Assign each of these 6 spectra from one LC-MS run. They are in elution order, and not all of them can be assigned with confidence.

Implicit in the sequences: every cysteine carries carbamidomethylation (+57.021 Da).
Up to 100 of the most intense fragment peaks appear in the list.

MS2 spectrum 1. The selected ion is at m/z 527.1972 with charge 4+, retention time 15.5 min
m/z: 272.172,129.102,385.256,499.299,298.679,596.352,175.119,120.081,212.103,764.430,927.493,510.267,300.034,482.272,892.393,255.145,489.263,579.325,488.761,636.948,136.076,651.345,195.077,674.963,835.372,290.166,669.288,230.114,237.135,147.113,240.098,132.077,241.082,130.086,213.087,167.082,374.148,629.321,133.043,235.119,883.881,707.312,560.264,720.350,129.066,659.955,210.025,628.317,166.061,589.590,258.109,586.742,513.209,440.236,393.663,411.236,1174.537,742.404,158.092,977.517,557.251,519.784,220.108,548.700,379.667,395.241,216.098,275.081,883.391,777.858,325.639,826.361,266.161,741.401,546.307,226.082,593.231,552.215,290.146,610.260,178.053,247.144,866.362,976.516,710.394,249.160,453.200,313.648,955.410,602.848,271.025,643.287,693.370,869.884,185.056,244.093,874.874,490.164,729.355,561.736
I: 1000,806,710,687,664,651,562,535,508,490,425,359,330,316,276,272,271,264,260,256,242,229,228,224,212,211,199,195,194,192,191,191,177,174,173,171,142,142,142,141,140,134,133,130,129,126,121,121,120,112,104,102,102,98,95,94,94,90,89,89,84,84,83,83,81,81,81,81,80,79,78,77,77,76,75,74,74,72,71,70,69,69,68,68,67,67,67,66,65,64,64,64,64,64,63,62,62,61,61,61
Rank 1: none found

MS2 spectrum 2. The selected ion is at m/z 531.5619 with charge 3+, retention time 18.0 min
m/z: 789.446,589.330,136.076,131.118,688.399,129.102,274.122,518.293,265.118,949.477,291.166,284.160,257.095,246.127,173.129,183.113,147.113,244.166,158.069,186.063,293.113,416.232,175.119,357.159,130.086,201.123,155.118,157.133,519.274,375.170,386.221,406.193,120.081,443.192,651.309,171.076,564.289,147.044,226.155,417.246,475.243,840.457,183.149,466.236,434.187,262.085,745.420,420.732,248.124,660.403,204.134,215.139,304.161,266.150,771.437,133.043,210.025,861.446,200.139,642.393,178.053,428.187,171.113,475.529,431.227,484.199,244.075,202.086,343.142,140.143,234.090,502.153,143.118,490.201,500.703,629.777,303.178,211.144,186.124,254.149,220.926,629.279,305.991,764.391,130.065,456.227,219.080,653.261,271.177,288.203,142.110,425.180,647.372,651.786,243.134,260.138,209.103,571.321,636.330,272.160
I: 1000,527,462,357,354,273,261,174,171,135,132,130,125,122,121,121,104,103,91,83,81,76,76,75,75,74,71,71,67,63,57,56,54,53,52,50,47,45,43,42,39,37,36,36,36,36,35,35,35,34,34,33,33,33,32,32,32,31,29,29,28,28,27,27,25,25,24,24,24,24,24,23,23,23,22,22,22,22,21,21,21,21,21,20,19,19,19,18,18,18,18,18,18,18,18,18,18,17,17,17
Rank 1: none found

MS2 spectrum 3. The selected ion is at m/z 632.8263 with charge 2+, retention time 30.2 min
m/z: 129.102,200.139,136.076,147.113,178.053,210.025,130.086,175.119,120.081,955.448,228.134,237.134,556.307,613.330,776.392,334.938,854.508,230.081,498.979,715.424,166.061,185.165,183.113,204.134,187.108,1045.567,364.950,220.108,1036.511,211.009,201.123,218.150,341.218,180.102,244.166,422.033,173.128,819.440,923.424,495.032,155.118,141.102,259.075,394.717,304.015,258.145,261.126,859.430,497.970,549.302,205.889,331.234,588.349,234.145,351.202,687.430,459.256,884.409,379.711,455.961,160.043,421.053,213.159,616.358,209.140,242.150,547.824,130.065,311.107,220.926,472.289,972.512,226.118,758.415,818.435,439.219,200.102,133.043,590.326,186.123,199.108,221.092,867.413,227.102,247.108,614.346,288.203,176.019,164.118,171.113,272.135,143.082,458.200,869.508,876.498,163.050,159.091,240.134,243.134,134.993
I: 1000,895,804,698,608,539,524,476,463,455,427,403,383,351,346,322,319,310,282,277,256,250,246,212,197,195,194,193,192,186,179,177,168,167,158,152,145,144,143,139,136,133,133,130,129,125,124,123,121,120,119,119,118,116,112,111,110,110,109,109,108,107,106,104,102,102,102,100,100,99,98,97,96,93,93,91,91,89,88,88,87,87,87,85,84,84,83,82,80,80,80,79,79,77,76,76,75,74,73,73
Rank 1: unidentified

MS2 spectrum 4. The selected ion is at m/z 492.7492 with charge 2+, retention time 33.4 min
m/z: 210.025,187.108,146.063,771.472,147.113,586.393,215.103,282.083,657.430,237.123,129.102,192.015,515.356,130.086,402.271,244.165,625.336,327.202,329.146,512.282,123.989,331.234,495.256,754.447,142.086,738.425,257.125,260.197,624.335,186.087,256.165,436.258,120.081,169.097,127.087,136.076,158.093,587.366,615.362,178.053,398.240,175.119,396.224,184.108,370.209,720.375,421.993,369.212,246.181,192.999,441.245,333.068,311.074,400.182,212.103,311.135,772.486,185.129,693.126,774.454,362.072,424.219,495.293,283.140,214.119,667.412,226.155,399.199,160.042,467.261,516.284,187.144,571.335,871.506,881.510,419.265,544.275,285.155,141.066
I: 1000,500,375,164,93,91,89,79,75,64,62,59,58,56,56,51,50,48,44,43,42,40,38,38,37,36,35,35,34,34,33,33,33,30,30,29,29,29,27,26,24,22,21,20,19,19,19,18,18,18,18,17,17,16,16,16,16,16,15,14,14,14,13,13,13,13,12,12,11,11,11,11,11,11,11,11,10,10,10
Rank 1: unassigned
Part of the spectrum fits: DVNAAIAAIK (2+), giving y(1)+ 147.113, b(2)+ 215.103, y(2)+ 260.197, b(3)+ 329.146, y(3)+ 331.234, b(4)+ 400.182, y(4)+ 402.271, y(5)+ 515.356, y(6)+ 586.393, y(7)+ 657.430, y(8)+ 771.472

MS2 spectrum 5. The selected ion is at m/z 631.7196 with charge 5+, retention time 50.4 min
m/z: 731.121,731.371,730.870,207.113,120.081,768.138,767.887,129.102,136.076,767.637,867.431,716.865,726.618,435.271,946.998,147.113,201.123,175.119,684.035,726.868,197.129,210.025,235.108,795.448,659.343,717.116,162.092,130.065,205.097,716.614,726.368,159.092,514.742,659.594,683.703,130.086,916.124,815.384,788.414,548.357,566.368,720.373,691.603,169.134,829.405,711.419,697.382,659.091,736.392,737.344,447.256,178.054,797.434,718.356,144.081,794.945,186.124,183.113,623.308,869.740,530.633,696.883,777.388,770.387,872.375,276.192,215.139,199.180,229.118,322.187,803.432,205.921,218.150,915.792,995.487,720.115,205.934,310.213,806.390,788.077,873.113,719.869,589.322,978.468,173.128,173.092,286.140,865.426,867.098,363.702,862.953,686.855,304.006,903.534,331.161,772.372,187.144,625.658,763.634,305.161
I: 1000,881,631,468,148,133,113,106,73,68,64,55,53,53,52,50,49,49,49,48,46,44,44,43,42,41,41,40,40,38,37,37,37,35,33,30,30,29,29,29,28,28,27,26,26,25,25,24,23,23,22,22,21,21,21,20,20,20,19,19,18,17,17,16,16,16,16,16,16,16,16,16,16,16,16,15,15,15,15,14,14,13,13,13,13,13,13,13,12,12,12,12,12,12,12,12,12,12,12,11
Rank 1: SFGTEDRPTDRPAPPREEIYEYIIFR
Est. probability: 90%
Peak labels:
F immonium: 120.081
Y immonium: 136.076
y(1)+: 175.119
a(2)+: 207.113
b(2)+: 235.108
y(2)-NH3+: 305.161
y(2)+: 322.187
y(3)+: 435.271
y(4)+: 548.357
y(16)+++: 683.703
y(16)+++ isotope: 684.035
y(5)+: 711.419
b(20)+++: 772.372
y(19)+++: 788.077
y(19)+++ isotope: 788.414
b(21)+++: 815.384
y(13)++: 862.953
b(22)+++: 869.740
y(15)++: 946.998

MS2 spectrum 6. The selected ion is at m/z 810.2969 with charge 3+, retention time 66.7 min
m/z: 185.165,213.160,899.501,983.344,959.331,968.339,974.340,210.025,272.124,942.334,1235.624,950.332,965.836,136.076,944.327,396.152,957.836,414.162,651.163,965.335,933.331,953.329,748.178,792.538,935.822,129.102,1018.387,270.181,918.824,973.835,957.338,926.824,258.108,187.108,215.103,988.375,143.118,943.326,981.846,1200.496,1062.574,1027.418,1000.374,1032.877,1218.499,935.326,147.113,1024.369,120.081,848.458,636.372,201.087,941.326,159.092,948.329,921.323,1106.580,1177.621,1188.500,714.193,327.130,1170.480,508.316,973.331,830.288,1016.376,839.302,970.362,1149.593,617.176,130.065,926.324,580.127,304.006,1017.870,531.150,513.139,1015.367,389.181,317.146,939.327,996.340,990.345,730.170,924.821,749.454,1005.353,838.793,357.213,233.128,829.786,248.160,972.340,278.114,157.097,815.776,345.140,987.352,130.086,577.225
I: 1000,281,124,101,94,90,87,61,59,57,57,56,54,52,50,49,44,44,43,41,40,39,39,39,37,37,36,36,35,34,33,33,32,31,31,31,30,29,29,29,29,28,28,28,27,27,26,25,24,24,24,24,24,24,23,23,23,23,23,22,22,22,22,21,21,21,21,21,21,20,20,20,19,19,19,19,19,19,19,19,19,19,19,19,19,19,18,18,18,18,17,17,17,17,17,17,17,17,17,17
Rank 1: none found

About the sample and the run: This sample is of Homo sapiens origin. Sample details: material: oocyte (single cell); time: germinal vesicle stage; treatment: none (immature). Protease for the digest: trypsin. MS instrument: Q Exactive HF | fragmentation: HCD.